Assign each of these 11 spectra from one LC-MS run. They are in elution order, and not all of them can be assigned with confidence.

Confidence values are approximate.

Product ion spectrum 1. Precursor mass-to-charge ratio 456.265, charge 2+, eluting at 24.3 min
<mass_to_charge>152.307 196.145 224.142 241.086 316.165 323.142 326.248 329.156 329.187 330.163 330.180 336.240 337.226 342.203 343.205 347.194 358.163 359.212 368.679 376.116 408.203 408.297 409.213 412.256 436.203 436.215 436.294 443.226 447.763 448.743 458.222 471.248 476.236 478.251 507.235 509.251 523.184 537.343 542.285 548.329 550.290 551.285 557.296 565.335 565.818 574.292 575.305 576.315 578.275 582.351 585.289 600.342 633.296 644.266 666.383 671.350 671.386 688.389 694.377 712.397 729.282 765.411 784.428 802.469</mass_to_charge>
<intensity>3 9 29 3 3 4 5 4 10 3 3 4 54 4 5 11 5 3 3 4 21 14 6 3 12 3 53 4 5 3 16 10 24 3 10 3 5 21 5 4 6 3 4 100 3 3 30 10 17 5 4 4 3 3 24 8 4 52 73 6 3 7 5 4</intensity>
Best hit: not identified

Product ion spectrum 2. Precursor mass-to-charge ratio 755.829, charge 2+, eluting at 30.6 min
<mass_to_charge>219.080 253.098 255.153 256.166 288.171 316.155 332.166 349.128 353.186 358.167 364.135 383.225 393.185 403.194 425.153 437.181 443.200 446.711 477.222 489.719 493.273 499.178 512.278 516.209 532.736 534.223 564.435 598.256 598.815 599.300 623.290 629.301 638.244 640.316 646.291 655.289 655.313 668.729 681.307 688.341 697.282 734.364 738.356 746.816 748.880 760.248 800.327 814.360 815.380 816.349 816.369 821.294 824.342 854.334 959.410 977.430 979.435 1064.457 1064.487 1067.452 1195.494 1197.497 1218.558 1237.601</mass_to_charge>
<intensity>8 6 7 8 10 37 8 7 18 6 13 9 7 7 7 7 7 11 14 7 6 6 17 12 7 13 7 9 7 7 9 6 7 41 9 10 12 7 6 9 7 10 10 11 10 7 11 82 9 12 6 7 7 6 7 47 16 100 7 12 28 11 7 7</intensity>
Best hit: SDLMSYC[+71.0371]EQHAR, 85%
Modifications: propionamide on C7 | Intensity explained: 51% | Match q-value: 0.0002 | Order taken from the database: S1-L3, E8-R12
What each peak is: [(219.080, "internal-MS"), (316.155, "b3"), (332.166, "internal-LMS"), (516.209, "b5-H2O"), (532.736, "y8++"), (534.223, "b5"), (598.256, "y9++"), (623.290, "y5-NH3"), (640.316, "y5"), (646.291, "y10-NH3++"), (697.282, "b6"), (746.816, "precursor-H2O++"), (814.360, "y6"), (959.410, "y7-H2O"), (977.430, "y7"), (1064.457, "y8"), (1195.494, "y9")]

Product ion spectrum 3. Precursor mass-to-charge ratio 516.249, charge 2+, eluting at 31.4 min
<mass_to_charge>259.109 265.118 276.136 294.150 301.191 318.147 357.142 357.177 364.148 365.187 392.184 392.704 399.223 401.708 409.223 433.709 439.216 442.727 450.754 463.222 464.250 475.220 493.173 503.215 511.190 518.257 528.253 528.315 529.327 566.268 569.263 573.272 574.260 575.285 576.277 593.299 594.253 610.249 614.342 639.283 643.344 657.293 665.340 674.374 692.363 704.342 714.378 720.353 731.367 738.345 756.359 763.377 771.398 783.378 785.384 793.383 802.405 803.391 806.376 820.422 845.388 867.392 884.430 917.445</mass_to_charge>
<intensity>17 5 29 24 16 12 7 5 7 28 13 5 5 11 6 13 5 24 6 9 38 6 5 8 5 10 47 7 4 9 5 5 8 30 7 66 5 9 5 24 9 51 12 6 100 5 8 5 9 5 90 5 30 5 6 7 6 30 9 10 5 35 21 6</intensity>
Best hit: FQVEYAM[+15.9949]K, 99%
Modifications: oxidation on M7 | Intensity explained: 63% | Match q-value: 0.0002 | Order taken from the database: M7-K8
What each peak is: [(259.109, "b2-NH3"), (276.136, "b2"), (294.150, "y2"), (301.191, "y3-CH4SO"), (357.177, "internal-QVE"), (365.187, "y3"), (392.184, "internal-VEY"), (433.709, "y7-H2O++"), (463.222, "internal-VEYA"), (464.250, "y4-CH4SO"), (511.190, "internal-EYAM[+15.9949]"), (528.253, "y4"), (593.299, "y5-CH4SO"), (639.283, "y5-H2O"), (657.293, "y5"), (692.363, "y6-CH4SO"), (738.345, "b6"), (756.359, "y6"), (820.422, "y7-CH4SO"), (867.392, "y7-NH3"), (884.430, "y7")]

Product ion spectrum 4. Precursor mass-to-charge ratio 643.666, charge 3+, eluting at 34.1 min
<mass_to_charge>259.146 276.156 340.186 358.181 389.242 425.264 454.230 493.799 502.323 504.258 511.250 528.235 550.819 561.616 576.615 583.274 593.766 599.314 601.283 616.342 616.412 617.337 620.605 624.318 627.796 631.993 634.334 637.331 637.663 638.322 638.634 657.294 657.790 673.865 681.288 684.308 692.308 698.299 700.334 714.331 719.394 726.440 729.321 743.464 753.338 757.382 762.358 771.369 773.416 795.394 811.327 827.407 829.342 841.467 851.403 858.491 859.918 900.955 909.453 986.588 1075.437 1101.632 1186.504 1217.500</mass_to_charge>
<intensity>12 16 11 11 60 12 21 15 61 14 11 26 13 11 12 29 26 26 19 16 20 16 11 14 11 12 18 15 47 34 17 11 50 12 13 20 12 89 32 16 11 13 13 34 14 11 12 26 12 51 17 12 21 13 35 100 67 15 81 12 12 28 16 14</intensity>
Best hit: no reliable match

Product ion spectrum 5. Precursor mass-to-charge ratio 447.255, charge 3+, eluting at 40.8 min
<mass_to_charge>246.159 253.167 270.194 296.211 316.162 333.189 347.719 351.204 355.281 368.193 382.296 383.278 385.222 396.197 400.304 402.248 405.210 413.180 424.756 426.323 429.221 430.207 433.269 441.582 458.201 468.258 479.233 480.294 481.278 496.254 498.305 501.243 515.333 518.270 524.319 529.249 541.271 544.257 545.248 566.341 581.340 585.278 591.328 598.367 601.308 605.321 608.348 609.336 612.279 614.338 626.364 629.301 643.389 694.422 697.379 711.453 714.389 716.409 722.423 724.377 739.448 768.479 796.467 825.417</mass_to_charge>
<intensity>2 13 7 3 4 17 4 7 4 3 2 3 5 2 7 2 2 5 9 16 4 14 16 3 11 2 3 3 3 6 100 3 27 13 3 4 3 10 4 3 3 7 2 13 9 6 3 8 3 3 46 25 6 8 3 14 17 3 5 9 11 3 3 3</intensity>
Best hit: LRLDQLT[-18.0106]ANSAR, 90%
Modifications: dehydration on T7 | Intensity explained: 59% | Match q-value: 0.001 | Order taken from the database: L1-R2, A8-N9, A11-R12
What each peak is: [(246.159, "y2"), (253.167, "b2-NH3"), (270.194, "b2"), (316.162, "y3-NH3"), (333.189, "y3"), (355.281, "a3"), (383.278, "b3"), (385.222, "internal-RLD"), (429.221, "y4-H2O"), (430.207, "y4-NH3"), (441.582, "precursor-NH3+++"), (480.294, "b4-H2O"), (481.278, "b4-NH3"), (498.305, "b4"), (501.243, "y5-NH3"), (518.270, "y5"), (598.367, "a5"), (601.308, "y6"), (605.321, "y11-NH3++"), (608.348, "b5-H2O"), (609.336, "b5-NH3"), (626.364, "b5"), (711.453, "a6"), (714.389, "y7"), (722.423, "b6-NH3"), (739.448, "b6"), (825.417, "y8-NH3")]

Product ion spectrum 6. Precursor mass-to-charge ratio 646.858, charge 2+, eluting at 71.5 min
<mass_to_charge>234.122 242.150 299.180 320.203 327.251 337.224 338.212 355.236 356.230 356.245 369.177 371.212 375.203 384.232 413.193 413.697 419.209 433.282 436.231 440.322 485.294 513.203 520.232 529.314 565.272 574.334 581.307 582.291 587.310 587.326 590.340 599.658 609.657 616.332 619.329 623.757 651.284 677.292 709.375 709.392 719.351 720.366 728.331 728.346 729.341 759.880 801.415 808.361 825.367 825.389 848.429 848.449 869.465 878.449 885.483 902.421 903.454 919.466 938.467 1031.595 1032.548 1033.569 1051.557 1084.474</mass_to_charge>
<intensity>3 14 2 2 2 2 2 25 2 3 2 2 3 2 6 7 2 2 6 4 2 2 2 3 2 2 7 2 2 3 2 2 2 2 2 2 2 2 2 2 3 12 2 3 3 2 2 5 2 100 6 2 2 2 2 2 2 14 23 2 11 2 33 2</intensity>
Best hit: LQIIPYEFNR, 99%
Modifications: none | Intensity explained: 62% | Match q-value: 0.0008 | Order taken from the database: L1-Q2, F8-R10
What each peak is: [(242.150, "b2"), (337.224, "b3-H2O"), (338.212, "b3-NH3"), (355.236, "b3"), (413.193, "y6++"), (419.209, "y3-NH3"), (436.231, "y3"), (565.272, "y4"), (581.307, "y9-H2O++"), (728.331, "y5"), (808.361, "y6-NH3"), (825.389, "y6"), (938.467, "y7"), (1051.557, "y8")]

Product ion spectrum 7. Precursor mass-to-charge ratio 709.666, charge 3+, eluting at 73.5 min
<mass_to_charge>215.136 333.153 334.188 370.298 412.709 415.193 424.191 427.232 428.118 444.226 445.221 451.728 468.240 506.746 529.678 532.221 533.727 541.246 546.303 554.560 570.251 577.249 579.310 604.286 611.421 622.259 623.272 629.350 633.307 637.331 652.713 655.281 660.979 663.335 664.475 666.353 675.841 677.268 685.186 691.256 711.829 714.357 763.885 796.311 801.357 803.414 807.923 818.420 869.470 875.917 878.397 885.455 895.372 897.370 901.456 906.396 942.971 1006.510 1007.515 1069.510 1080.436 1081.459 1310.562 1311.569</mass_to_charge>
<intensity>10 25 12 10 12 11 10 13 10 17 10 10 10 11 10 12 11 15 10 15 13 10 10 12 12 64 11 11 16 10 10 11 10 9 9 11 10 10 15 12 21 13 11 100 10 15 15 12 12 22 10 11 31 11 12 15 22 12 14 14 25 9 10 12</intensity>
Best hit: GALMANFLTQGQVC[+71.0371]C[+71.0371]N[+0.9840]GTR, 85%
Modifications: propionamide on C14, propionamide on C15 and deamidation on N16 | Intensity explained: 35% | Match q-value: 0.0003 | Order taken from the database: G1-A5, N6-F7, T9-Q12, C15-R19
What each peak is: [(333.153, "internal-ANF"), (415.193, "internal-TQGQ"), (444.226, "b5"), (532.221, "y9-NH3++"), (541.246, "b6-NH3"), (622.259, "y5"), (655.281, "y11++"), (711.829, "y12++"), (796.311, "y6"), (818.420, "b8"), (895.372, "y7"), (901.456, "b9-H2O")]

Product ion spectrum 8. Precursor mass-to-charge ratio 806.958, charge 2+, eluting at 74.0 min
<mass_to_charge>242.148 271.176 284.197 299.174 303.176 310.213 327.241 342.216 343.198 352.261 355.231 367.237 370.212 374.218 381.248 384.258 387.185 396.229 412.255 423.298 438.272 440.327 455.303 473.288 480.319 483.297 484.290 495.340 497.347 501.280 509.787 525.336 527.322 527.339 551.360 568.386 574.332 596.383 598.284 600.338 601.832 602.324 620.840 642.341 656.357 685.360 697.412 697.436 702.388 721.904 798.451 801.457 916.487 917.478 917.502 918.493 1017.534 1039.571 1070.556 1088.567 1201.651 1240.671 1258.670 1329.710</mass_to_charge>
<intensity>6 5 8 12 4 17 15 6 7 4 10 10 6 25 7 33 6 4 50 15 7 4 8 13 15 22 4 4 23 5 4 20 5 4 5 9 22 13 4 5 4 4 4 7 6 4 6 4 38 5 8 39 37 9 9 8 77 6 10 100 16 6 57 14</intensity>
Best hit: IGLAGLATDVQTVAQR, 99%
Modifications: none | Intensity explained: 76% | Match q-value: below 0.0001 | Order taken from the database: I1-G2, Q15-R16
What each peak is: [(242.148, "internal-GLA"), (284.197, "b3"), (299.174, "internal-VAQ"), (303.176, "y2"), (327.241, "a4"), (343.198, "internal-GLAT"), (355.231, "b4"), (374.218, "y3"), (384.258, "a5"), (387.185, "internal-ATDV"), (412.255, "b5"), (473.288, "y4"), (497.347, "a6"), (525.336, "b6"), (574.332, "y5"), (596.383, "b7"), (620.840, "y12-H2O++"), (656.357, "y13-H2O++"), (685.360, "y6-NH3"), (697.436, "b8"), (702.388, "y6"), (721.904, "y14++"), (798.451, "precursor-NH3++"), (801.457, "y7"), (916.487, "y8"), (1017.534, "y9"), (1039.571, "b11"), (1070.556, "y10-H2O"), (1088.567, "y10"), (1201.651, "y11"), (1240.671, "y12-H2O"), (1258.670, "y12"), (1329.710, "y13")]

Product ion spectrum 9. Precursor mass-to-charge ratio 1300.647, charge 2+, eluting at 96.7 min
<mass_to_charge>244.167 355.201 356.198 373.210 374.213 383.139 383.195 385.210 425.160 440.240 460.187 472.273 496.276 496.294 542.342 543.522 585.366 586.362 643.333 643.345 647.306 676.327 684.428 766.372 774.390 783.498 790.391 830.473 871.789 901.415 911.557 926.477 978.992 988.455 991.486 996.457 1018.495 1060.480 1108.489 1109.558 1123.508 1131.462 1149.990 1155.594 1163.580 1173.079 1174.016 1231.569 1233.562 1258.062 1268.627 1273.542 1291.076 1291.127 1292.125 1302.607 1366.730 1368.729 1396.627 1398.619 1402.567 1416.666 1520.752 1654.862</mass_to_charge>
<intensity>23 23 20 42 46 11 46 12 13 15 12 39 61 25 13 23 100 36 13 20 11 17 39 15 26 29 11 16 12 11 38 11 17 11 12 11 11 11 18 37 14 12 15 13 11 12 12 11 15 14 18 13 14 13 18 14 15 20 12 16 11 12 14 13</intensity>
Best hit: LE[+14.0157]QLFEM[+15.9949]ADQYQYQVVLVEPK, 80%
What each peak is: [(244.167, "y2"), (355.201, "y3-H2O"), (373.210, "y3"), (385.210, "b3"), (472.273, "y4"), (585.366, "y5"), (684.428, "y6"), (774.390, "b6"), (783.498, "y7"), (911.557, "y8"), (1163.580, "y19-H2O++"), (1292.125, "precursor-NH3++"), (1398.619, "b11")]

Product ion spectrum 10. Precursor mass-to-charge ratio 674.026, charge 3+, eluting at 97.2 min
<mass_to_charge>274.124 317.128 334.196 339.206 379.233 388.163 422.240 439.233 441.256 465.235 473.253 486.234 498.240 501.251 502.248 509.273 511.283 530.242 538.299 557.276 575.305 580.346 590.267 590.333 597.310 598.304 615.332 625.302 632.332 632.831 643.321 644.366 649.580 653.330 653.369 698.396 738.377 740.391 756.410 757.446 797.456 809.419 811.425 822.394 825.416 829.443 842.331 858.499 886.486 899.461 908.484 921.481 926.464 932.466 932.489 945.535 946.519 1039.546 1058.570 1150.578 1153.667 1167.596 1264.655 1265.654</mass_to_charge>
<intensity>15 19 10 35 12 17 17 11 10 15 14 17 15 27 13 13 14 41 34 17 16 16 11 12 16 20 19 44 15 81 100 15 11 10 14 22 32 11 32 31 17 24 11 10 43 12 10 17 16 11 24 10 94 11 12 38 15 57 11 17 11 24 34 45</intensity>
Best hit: AAC[+71.0371]VNLIPQITSIYEWK, 99%
Modifications: propionamide on C3 | Intensity explained: 53% | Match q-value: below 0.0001 | Order taken from the database: A1-C3, V4-N5, Y14-K17
What each peak is: [(274.124, "internal-C[+71.0371]V"), (317.128, "b3"), (388.163, "internal-C[+71.0371]VN"), (465.235, "internal-TSIY"), (501.251, "internal-C[+71.0371]VNL"), (502.248, "a5"), (530.242, "b5"), (575.305, "y9-H2O++"), (615.332, "a6"), (625.302, "y4"), (632.831, "y10++"), (643.321, "b6"), (738.377, "y5"), (756.410, "b7"), (825.416, "y6"), (926.464, "y7"), (1039.546, "y8"), (1150.578, "y9-NH3"), (1167.596, "y9"), (1264.655, "y10"), (1265.654, "b12-NH3")]

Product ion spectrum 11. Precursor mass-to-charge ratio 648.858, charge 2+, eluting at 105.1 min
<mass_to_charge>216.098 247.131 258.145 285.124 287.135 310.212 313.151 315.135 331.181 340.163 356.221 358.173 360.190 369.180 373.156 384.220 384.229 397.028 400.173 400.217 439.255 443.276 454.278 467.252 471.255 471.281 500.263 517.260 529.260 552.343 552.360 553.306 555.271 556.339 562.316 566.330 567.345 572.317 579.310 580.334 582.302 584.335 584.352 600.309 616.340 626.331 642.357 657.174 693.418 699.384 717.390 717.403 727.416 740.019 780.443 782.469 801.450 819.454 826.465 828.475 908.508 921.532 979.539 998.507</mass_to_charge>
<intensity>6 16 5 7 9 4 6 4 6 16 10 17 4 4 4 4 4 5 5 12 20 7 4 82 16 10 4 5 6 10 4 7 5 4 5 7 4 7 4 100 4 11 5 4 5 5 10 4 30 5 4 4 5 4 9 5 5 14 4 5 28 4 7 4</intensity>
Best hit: [-18.0106]-ELIEIISGAAALD, 75%
What each peak is: [(216.098, "internal-SGA"), (247.131, "y2"), (258.145, "internal-ISG"), (287.135, "internal-SGAA"), (310.212, "a3"), (439.255, "a4"), (467.252, "b4"), (517.260, "y6"), (552.343, "a5"), (562.316, "b5-H2O"), (580.334, "b5"), (693.418, "b6"), (717.390, "y8"), (780.443, "b7"), (819.454, "b8-H2O"), (908.508, "b9"), (979.539, "b10")]

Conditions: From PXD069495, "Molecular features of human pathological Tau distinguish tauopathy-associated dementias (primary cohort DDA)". Sample organism: Homo sapiens. The sample: material: cerebral cortex; clinical group: Alzheimer disease; extract: sarkosyl-insoluble fraction. The sample was digested using trypsin. What were the spectra measured on? timsTOF Pro.